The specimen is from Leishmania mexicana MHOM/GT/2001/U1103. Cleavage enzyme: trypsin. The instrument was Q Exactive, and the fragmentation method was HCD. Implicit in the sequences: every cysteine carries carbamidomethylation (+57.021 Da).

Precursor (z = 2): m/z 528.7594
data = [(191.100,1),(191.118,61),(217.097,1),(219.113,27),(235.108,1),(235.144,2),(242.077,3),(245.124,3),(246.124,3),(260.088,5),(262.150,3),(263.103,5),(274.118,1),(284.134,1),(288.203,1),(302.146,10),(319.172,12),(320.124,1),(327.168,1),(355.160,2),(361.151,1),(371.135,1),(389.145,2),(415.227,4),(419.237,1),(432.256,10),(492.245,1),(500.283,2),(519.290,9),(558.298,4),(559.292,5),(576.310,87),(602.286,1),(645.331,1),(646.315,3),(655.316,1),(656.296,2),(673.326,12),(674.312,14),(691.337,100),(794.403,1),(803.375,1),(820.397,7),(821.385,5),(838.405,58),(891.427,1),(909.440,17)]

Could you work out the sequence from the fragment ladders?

Charge 2+ and m/z 528.7594 put the neutral mass of the precursor at 1055.504 Da.

y ions: C-terminus first, starting mass water plus a proton (19.018):
y2 262.150: +243.132 = a gap that may be D + K, or R + S (this step gives no order)
y3 319.172: +57.022 = G
y4 432.256: +113.084 = L/I
y5 519.290: +87.034 = S
y6 576.310: +57.020 = G
y7 691.337: +115.027 = a gap consistent with D
y8 838.405: +147.068 = F
y9 909.440: +71.035 = A
Subtract the last y ion from the whole peptide (MH+): 147.07 = F

Sequence with mass gaps: FAF<gap 115.027>GSLG<gap 243.132>. Read L as L or I.

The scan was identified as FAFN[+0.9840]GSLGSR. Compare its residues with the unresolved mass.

Gap 115.027 -> N[+0.9840] (115.027)
Gap 243.132 -> SR (243.133)
Peptide mass: 1055.504 Da (calculated).

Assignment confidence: 99%
Fragment assignments: 262.150 y2+, 319.172 y3+, 432.256 y4+, 519.290 y5+, 576.310 y6+, 691.337 y7+, 838.405 y8+, 909.440 y9+, 219.113 b2+, 245.124 y2-NH3+, 302.146 y3-NH3+, 415.227 y4-NH3+, 558.298 y6-H2O+, 673.326 y7-H2O+, 674.312 y7-NH3+, 820.397 y8-H2O+, 821.385 y8-NH3+, 891.427 y9-H2O+, 191.118 a2+, 235.108 internal FN[+0.9840]-CO, 242.077 internal N[+0.9840]GS-H2O, 260.088 internal N[+0.9840]GS, 263.103 internal FN[+0.9840], 320.124 internal FN[+0.9840]G